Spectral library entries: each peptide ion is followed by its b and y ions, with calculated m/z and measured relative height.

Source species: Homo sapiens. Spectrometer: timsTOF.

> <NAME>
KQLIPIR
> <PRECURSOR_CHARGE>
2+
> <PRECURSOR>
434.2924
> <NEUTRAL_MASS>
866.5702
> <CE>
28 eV
Ion m/z  Abund  Ion
288.203  0.607  y2
370.245  0.388  b3
385.256  0.253  y3
483.329  0.129  b4
498.340  0.253  y4
611.424  0.567  y5
739.482  1.000  y6
END

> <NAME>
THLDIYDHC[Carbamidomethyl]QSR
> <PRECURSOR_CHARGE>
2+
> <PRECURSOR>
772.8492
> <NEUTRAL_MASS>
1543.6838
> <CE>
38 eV
Ion m/z  Abund  Ion
239.114  1.000  b2
352.198  0.254  b3
467.225  0.696  b4
550.240  0.370  y4
580.309  0.437  b5
687.299  0.453  y5
743.372  0.332  b6
802.326  0.448  y6
965.389  0.602  y7
1078.474  0.376  y8
1193.500  0.221  y9
1306.584  0.321  y10
END

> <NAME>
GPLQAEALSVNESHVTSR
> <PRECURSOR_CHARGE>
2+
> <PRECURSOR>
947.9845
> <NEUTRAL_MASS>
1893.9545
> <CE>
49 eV
Ion m/z  Abund  Ion
363.199  0.575  y3
396.224  0.080  b4
462.267  0.805  y4
467.261  0.752  b5
596.304  1.000  b6
667.341  0.212  b7
686.358  0.867  y6
780.425  0.920  b8
815.401  0.327  y7
867.457  0.558  b9
929.444  0.513  y8
1028.512  0.425  y9
1115.544  0.442  y10
1228.628  0.398  y11
1299.665  0.894  y12
END

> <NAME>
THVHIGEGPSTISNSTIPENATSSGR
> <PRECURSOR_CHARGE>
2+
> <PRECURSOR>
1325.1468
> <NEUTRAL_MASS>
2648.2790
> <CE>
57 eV
Ion m/z  Abund  Ion
588.325  1.000  b5
774.389  0.282  b7
918.428  0.704  y9
1116.543  0.352  b11
1316.659  0.690  b13
1533.750  0.127  y15
END

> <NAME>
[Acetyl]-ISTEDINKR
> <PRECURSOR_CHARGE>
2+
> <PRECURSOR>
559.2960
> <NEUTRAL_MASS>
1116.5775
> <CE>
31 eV
Ion m/z  Abund  Ion
417.257  0.733  y3
530.341  0.707  y4
645.368  1.000  y5
774.410  0.907  y6
875.458  0.453  y7
943.473  0.387  b8
962.490  0.467  y8
END

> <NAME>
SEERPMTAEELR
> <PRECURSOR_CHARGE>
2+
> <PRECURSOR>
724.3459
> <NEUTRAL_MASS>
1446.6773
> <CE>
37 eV
Ion m/z  Abund  Ion
288.203  1.000  y2
502.226  0.208  b4
617.325  0.564  y5
718.373  0.228  y6
902.404  0.446  b8
946.466  0.752  y8
1031.446  0.485  b9
1160.489  0.356  b10
END

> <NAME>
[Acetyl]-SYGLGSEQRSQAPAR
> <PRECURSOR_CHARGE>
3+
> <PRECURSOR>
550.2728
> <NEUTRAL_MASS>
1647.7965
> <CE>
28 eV
Ion m/z  Abund  Ion
350.135  0.590  b3
463.219  0.624  b4
593.800  0.863  y11 2+
607.272  0.897  b6
629.337  1.000  y6
650.342  0.744  y12 2+
1020.474  0.658  b9
END

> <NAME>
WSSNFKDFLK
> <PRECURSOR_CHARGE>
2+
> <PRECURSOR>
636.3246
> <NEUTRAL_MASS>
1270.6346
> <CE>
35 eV
Ion m/z  Abund  Ion
260.197  0.264  y2
274.119  0.410  b2
407.265  0.604  y3
522.292  1.000  y4
622.262  0.333  b5
650.387  0.375  y5
797.456  0.319  y6
865.384  0.319  b7
911.499  0.722  y7
998.531  0.653  y8
1012.452  0.403  b8
1085.563  0.326  y9
END

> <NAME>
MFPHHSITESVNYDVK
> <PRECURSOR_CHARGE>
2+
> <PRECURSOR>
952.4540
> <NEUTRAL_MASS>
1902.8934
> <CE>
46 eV
Ion m/z  Abund  Ion
361.208  1.000  y3
513.228  0.500  b4
638.314  0.582  y5
737.319  0.908  b6
951.451  1.000  b8
953.457  0.714  y8
1380.636  0.918  b12
END

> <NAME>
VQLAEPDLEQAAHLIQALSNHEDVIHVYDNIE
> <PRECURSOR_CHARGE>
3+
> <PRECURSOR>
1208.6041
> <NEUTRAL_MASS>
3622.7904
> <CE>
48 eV
Ion m/z  Abund  Ion
228.134  0.240  b2
341.218  0.427  b3
412.255  0.573  b4
541.298  0.593  b5
653.278  0.693  y5
866.462  0.313  b8
889.405  1.000  y7
914.484  0.653  b17 2+
971.026  0.287  b18 2+
1071.563  0.060  b20 2+
1140.093  0.480  b21 2+
1262.127  0.433  b23 2+
1368.204  0.327  b25 2+
1486.267  0.687  b27 2+
1515.780  0.253  b14
1542.257  0.527  y27 2+
END

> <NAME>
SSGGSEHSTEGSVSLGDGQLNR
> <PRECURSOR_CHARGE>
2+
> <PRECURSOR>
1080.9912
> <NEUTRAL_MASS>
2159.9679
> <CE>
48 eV
Ion m/z  Abund  Ion
587.326  0.569  y5
642.248  0.477  b7
729.280  0.908  b8
759.374  0.495  y7
830.328  0.431  b9
959.370  0.532  b10
959.490  0.936  y9
1145.591  0.229  y11
1202.612  1.000  y12
1289.524  0.477  b14
END